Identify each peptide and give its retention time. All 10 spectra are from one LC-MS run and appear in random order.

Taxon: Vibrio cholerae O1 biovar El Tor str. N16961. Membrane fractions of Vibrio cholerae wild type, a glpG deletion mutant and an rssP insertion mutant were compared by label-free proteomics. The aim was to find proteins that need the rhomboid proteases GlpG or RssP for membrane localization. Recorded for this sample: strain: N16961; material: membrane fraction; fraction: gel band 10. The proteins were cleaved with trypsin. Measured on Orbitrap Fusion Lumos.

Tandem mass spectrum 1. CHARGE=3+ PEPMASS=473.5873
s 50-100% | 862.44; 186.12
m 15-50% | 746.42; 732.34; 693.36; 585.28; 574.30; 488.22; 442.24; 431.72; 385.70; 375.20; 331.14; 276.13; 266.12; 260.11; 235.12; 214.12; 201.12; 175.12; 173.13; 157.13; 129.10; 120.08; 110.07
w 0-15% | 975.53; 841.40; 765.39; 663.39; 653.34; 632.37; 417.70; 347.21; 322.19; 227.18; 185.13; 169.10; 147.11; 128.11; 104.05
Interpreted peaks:
* 175.12 = y1 +R
* 322.19 = y2 +F
* 765.39 = y6
* 862.44 = y7 +P
* 431.72 = y7^2
* 975.53 = y8 +I
* 653.34 = y11^2 +AMQ
* 185.13 = b2 +LA
* 157.13 = a2
* 331.14 = int(AMQ)
* 104.05 = imm. M
* 120.08 = imm. F
First choice: LAMQIPGKEEFR (prob. 99%)
Eluted at 19.3 min

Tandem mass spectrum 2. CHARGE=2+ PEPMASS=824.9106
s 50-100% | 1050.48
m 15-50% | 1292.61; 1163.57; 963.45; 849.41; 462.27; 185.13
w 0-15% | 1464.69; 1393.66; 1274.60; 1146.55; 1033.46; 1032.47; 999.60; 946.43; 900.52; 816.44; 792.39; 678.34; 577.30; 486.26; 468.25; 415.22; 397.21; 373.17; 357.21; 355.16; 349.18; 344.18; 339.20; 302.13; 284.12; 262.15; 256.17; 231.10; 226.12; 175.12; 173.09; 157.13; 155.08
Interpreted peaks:
* 175.12 = y1 +R
* 262.15 = y2 +S
* 349.18 = y3 +S
* 462.27 = y4 +L
* 577.30 = y5 +D
* 678.34 = y6 +T
* 792.39 = y7 +N
* 849.41 = y8 +G
* 963.45 = y9 +N
* 1050.48 = y10 +S
* 1163.57 = y11 +I
* 1292.61 = y12 +E
* 1393.66 = y13 +T
* 1464.69 = y14 +A
* 185.13 = b2 +LA
* 256.17 = b3 +A
* 357.21 = b4 +T
* 486.26 = b5 +E
* 946.43 = y9-NH3
* 1032.47 = y10-H2O
* 1033.46 = y10-NH3
* 1274.60 = y12-H2O
* 339.20 = b4-H2O
* 468.25 = b5-H2O
* 157.13 = a2
* 155.08 = int(AT-H2O)
* 173.09 = int(AT)
* 231.10 = int(TE)
* 284.12 = int(ATE-H2O)
* 302.13 = int(ATE)
* 344.18 = int(TEI)
* 373.17 = int(AATE)
* 415.22 = int(ATEI)
First choice: LAATEISNGNTDLSSR (prob. 99%)
Eluted at 16.6 min

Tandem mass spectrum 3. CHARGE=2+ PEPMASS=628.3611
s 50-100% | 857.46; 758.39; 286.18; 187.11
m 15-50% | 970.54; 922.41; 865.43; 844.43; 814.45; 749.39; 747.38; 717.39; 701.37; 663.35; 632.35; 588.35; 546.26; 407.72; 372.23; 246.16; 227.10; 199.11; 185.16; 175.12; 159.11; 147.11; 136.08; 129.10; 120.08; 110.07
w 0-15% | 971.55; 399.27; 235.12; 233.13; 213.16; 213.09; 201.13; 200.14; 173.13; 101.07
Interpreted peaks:
* 175.12 = y1 +R
* 701.37 = y7
* 758.39 = y8 +G
* 857.46 = y9 +V
* 970.54 = y10 +I
* 187.11 = b2 +SV
* 286.18 = b3 +V
* 399.27 = b4 +I
* 159.11 = a2
* 185.16 = int(VI-CO)
* 213.16 = int(VI)
* 101.07 = imm. Q
First choice: SVVIVGGNGQLGR (prob. 99%)
Eluted at 17.6 min

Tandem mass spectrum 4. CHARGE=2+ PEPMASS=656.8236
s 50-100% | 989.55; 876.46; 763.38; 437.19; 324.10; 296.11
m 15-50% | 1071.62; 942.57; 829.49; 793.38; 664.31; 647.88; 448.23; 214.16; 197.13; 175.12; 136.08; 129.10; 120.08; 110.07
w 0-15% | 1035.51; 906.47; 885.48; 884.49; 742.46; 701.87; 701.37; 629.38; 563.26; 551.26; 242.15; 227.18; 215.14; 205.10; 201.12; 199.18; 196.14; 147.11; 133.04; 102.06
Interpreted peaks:
* 175.12 = y1 +R
* 448.23 = y3 +C[+57.0215]L
* 563.26 = y4 +D
* 664.31 = y5 +T
* 763.38 = y6 +V
* 876.46 = y7 +I
* 989.55 = y8 +L
* 324.10 = b2 +C[+57.0215]Y
* 437.19 = b3 +L
* 133.04 = a1
* 296.11 = a2
* 199.18 = int(LI-CO)
* 201.12 = int(VT)
* 227.18 = int(LI)
* 136.08 = imm. Y
First choice: C[+57.0215]YLIVTDC[+57.0215]LR (prob. 99%)
Probably co-isolated: QIELSLQQVVR, charge 2, m/z 656.88; its peaks: b2 242.15, y6 742.46, y7 829.49, y8 942.57, y9 1071.62
Eluted at 21.6 min

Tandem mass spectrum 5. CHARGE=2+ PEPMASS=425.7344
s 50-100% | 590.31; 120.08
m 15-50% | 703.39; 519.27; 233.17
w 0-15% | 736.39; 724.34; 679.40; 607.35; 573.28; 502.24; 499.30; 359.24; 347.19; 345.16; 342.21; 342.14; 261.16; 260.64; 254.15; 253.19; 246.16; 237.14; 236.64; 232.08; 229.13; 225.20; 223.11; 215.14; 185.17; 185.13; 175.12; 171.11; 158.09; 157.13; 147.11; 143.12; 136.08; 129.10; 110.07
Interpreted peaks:
* 175.12 = y1 +R
* 246.16 = y2 +A
* 359.24 = y3 +L
* 519.27 = y4 +C[+57.0215]
* 590.31 = y5 +A
* 703.39 = y6 +L
* 261.16 = b2 +FL
* 158.09 = y1-NH3
* 229.13 = y2-NH3
* 342.21 = y3-NH3
* 502.24 = y4-NH3
* 573.28 = y5-NH3
* 233.17 = a2
* 157.13 = int(LA-CO)
* 185.13 = int(LA)
* 232.08 = int(AC[+57.0215])
* 345.16 = int(LAC[+57.0215])
* 120.08 = imm. F
First choice: FLAC[+57.0215]LAR (prob. 99%)
Eluted at 18.4 min

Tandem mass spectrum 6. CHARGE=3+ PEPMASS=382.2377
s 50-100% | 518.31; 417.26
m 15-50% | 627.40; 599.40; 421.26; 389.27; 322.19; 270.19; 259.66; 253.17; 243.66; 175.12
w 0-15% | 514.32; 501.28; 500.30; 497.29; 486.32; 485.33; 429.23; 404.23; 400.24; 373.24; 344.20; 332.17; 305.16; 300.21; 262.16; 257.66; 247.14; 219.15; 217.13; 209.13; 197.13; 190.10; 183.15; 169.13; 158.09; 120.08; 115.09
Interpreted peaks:
* 175.12 = y1 +R
* 322.19 = y2 +F
* 421.26 = y3 +V
* 518.31 = y4 +P
* 259.66 = y4^2
* 270.19 = b2 +LR
* 417.26 = b3 +F
* 209.13 = b3^2
* 514.32 = b4 +P
* 257.66 = b4^2
* 627.40 = b5 +L
* 158.09 = y1-NH3
* 305.16 = y2-NH3
* 404.23 = y3-NH3
* 500.30 = y4-H2O
* 501.28 = y4-NH3
* 253.17 = b2-NH3
* 400.24 = b3-NH3
* 497.29 = b4-NH3
* 389.27 = a3
* 486.32 = a4
* 599.40 = a5
* 169.13 = int(PV-CO)
* 197.13 = int(PV)
* 219.15 = int(VF-CO)
* 247.14 = int(VF)
* 344.20 = int(PVF)
* 120.08 = imm. F
First choice: LRFPLPVFR (prob. 99%)
Eluted at 22.5 min

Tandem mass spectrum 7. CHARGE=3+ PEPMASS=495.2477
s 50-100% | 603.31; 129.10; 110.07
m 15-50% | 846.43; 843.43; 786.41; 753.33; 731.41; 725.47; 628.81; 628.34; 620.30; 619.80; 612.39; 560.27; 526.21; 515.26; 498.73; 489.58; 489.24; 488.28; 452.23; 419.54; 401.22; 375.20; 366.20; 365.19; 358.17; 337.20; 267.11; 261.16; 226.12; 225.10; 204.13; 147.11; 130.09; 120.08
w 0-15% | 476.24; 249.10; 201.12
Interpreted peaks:
* 147.11 = y1 +K
* 204.13 = y2 +G
* 261.16 = y3 +G
* 375.20 = y4 +N
* 488.28 = y5 +I
* 603.31 = y6 +D
* 731.41 = y7 +K
* 366.20 = y7^2
* 846.43 = y8 +D
* 560.27 = y10^2 +SW
* 628.81 = y11^2 +H
* 419.54 = y11^3
* 476.24 = y13^3 +GL
* 365.19 = b4
* 452.23 = b5 +S
* 753.33 = b7 +WD
* 498.73 = b9^2 +KD
* 129.10 = y1-H2O
* 130.09 = y1-NH3
* 358.17 = y4-NH3
* 619.80 = y11-H2O^2
* 620.30 = b6-H2O
* 337.20 = a4
* 489.24 = p-H2O^3
* 489.58 = p-NH3^3
* 225.10 = int(HS)
* 526.21 = int(HSWD)
* 110.07 = imm. H
First choice: GGLHSWDKDINGGK (prob. 99%)
Eluted at 15.4 min

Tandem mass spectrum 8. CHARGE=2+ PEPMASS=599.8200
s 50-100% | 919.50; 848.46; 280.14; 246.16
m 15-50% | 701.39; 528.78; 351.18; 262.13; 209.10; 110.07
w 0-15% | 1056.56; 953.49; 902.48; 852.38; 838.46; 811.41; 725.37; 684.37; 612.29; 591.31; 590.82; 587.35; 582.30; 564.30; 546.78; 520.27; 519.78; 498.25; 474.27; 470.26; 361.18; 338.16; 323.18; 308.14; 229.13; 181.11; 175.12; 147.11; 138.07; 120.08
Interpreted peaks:
* 175.12 = y1 +R
* 246.16 = y2 +A
* 361.18 = y3 +D
* 474.27 = y4 +L
* 587.35 = y5 +L
* 701.39 = y6 +N
* 848.46 = y7 +F
* 919.50 = y8 +A
* 1056.56 = y9 +H
* 528.78 = y9^2
* 564.30 = y10^2 +A
* 280.14 = b3 +AAH
* 351.18 = b4 +A
* 498.25 = b5 +F
* 612.29 = b6 +N
* 725.37 = b7 +L
* 838.46 = b8 +L
* 953.49 = b9 +D
* 229.13 = y2-NH3
* 684.37 = y6-NH3
* 902.48 = y8-NH3
* 519.78 = y9-H2O^2
* 520.27 = y9-NH3^2
* 262.13 = b3-H2O
* 323.18 = a4
* 590.82 = p-H2O^2
* 591.31 = p-NH3^2
* 181.11 = int(AH-CO)
* 209.10 = int(AH)
* 110.07 = imm. H
* 120.08 = imm. F
First choice: AAHAFNLLDAR (prob. 99%)
Eluted at 19.5 min

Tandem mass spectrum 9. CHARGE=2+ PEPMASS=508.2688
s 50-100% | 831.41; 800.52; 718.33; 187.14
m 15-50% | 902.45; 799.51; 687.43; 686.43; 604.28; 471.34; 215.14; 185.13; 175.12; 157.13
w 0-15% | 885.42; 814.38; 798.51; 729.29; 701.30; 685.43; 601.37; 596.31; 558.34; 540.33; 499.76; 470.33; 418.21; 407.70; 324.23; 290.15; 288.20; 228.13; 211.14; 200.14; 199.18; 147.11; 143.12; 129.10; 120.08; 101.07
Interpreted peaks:
* 175.12 = y1 +R
* 290.15 = y2 +D
* 418.21 = y3 +Q
* 604.28 = y4 +W
* 718.33 = y5 +N
* 831.41 = y6 +I
* 902.45 = y7 +A
* 185.13 = b2 +LA
* 701.30 = y5-NH3
* 814.38 = y6-NH3
* 407.70 = y6-NH3^2
* 885.42 = y7-NH3
* 157.13 = a2
* 499.76 = p-NH3^2
* 200.14 = int(IN-CO)
* 228.13 = int(IN)
* 101.07 = imm. Q
First choice: LAINWQDR (prob. 99%)
Eluted at 19.3 min

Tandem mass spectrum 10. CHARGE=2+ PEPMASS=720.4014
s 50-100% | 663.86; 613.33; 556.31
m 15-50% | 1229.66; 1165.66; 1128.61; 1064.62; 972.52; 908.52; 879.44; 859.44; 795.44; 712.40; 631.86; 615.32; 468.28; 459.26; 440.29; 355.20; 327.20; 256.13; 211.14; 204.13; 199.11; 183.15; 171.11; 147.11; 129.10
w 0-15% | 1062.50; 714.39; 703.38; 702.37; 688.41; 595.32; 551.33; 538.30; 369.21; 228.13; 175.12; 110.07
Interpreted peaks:
* 147.11 = y1 +K
* 204.13 = y2 +G
* 459.26 = y5 +PGT
* 556.31 = y6 +P
* 613.33 = y7 +G
* 712.40 = y8 +V
* 859.44 = y9 +M[+15.9949]
* 972.52 = y10 +L
* 1128.61 = y12 +GV
* 1229.66 = y13 +T
* 663.86 = y14^2 +P
* 211.14 = b2 +IP
* 369.21 = b4 +TG
* 468.28 = b5 +V
* 129.10 = y1-H2O
* 538.30 = y6-H2O
* 595.32 = y7-H2O
* 795.44 = y9-CH4SO
* 908.52 = y10-CH4SO
* 1165.66 = y13-CH4SO
* 631.86 = y14-CH4SO^2
* 183.15 = a2
* 440.29 = a5
* 688.41 = p-CH4SO^2
* 171.11 = int(PT-CO)
* 199.11 = int(PT)
* 256.13 = int(PTG)
* 355.20 = int(PTGV)
First choice: IPTGVLM[+15.9949]VGPPGTGK (prob. 99%)
Eluted at 20.2 min